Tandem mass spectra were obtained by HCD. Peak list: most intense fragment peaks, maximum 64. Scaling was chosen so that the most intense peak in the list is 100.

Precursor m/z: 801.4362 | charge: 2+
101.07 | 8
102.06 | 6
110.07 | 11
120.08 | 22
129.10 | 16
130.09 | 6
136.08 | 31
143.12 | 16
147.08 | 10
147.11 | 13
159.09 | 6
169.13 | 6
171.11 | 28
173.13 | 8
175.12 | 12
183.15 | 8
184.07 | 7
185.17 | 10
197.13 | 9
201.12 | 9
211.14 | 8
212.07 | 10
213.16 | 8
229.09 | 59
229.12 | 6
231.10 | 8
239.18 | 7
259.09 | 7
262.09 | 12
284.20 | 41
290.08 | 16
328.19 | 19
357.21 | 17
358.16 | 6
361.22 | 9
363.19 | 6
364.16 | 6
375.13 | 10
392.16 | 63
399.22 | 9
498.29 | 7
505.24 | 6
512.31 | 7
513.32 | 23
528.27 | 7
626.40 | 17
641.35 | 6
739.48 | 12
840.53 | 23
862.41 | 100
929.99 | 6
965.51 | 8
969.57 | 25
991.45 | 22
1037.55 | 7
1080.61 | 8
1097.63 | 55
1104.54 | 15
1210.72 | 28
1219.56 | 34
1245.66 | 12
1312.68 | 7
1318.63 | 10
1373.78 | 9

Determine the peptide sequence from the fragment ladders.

Precursor: m/z 801.4362; charge: 2+; neutral mass: 1600.858 Da.

The y ladder begins at 19.018 (water plus a proton) and is read from the C-terminus:
y1 147.08: +128.06 = Q
y3 357.21: +210.13 = possibly L/I + P (order not shown)
y4 513.32: +156.11 = R
y5 626.40: +113.08 = L/I
y6 739.48: +113.08 = L/I
y7 840.53: +101.05 = T
y8 969.57: +129.04 = E
y9 1097.63: +128.06 = Q
y10 1210.72: +113.09 = L/I
y11 1373.78: +163.06 = Y
Last y ion to MH+: 228.09 = possibly M + P, or N + N (order not shown)

From a start of one proton (1.007), the b ions read from the N-terminal end:
b2 229.09: +228.08 = possibly M + P, or N + N (order not shown)
b3 392.16: +163.07 = Y
b4 505.24: +113.08 = L/I
b? 1245.66: +740.42 = a gap, not read here
Remainder from the last b ion to MH+ minus water: 338.19 = a gap, not read here

Reading, N- to C-terminus: <gap 228.08>YLQETLLR<gap 210.13>Q (unresolved stretches are given as masses). Read L as L or I.

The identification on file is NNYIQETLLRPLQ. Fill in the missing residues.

Gap 228.08 -> NN (228.086)
Gap 210.13 -> PL (210.137)
The whole peptide comes to 1600.857 Da, against 1600.858 measured.

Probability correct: 0.99
Peak annotations: 101.07 -> immonium Q; 102.06 -> immonium E; 136.08 -> immonium Y; 147.08 -> y1; 183.15 -> PL-CO internal; 211.14 -> PL internal; 212.07 -> b2-NH3; 229.09 -> b2; 231.10 -> ET internal; 357.21 -> y3; 364.16 -> a3; 375.13 -> b3-NH3; 392.16 -> b3; 505.24 -> b4; 513.32 -> y4; 626.40 -> y5; 739.48 -> y6; 840.53 -> y7; 969.57 -> y8; 1080.61 -> y9-NH3; 1097.63 -> y9; 1210.72 -> y10; 1245.66 -> b10; 1373.78 -> y11